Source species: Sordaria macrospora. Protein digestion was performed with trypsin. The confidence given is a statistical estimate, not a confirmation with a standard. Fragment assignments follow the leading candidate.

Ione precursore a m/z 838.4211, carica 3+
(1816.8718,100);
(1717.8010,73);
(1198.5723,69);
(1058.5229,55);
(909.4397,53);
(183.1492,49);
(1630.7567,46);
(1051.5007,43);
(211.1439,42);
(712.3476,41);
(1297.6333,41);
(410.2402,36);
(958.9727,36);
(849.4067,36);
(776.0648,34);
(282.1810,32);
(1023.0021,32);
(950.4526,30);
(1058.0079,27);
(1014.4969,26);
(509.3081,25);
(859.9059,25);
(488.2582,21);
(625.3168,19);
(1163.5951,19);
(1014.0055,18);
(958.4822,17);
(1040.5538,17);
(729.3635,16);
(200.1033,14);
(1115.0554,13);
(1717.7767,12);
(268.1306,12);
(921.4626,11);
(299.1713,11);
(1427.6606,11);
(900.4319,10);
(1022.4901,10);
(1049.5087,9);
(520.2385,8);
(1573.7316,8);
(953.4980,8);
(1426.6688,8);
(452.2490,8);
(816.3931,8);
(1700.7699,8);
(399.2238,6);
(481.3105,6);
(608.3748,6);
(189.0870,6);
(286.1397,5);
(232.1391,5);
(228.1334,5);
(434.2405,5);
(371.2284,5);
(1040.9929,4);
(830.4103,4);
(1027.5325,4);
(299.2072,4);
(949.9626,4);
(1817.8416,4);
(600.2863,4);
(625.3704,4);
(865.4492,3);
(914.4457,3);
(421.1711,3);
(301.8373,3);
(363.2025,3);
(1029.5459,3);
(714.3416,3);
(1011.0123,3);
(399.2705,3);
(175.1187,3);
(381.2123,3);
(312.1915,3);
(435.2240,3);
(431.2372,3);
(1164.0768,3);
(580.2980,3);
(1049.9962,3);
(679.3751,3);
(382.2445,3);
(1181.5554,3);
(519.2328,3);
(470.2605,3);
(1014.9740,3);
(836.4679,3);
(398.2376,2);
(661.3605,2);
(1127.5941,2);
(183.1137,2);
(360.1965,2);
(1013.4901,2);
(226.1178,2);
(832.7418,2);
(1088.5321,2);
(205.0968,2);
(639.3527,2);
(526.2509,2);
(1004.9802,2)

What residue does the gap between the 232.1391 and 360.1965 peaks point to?
The difference is 128.0574, which corresponds to glutamine (Q), residue mass 128.0586.

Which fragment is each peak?
175.1187 y1 +R | 232.1391 y2 +G | 360.1965 y3 +Q | 431.2372 y4 +A | 488.2582 y5 +G | 625.3168 y6 +H | 712.3476 y7 +S | 849.4067 y8 +H | 950.4526 y9 +T | 1051.5007 y10 +T | 526.2509 y10++ | 1198.5723 y11 +F | 1297.6333 y12 +V | 1426.6688 y13 +E | 1573.7316 y14 +F | 1630.7567 y15 +G | 1717.8010 y16 +S | 1816.8718 y17 +V | 958.4822 y18++ +V | 1022.4901 y19++ +Q | 1058.0079 y20++ +A | 189.0870 b2 +ST | 286.1397 b3 +P | 399.2238 b4 +L | 470.2605 b5 +A | 1013.4901 b19++ | 1181.5554 y11-NH3 | 1700.7699 y16-NH3 | 900.4319 y17-NH3++ | 949.9626 y18-NH3++ | 1014.0055 y19-NH3++ | 1049.5087 y20-NH3++ | 268.1306 b3-H2O | 381.2123 b4-H2O | 452.2490 b5-H2O | 580.2980 b6-H2O | 679.3751 b7-H2O | 1004.9802 b19-NH3++ | 371.2284 a4 | 832.7418 p-NH3+++ | 183.1492 PL-CO internal | 200.1033 AQ internal | 205.0968 GF internal | 211.1439 PL internal | 228.1334 QV internal | 282.1810 PLA internal | 299.1713 AQV internal | 312.1915 TPL internal | 398.2376 AQVV internal | 410.2402 PLAQ internal | 421.1711 SGFE internal | 509.3081 PLAQV internal | 608.3748 PLAQVV internal | 1427.6606 y13 iso1

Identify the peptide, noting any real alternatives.
1. STPLAQVVSGFEVFTTHSHGAQGR [0.99]

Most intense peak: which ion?
The identity of the m/z 1816.8718 peak is y17: the last 17 residues (VSGFEVFTTHSHGAQGR), charge 1+.

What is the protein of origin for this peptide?
Ribosome maturation protein SDO1/SBDS N-terminal domain-containing protein (SMACR_04847, A5AC82), residues 37 to 60.

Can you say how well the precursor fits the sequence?
The theoretical m/z is 838.4226, which gives an error of -1.8 ppm.

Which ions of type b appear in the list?
b2, b3, b4, b5 and b19.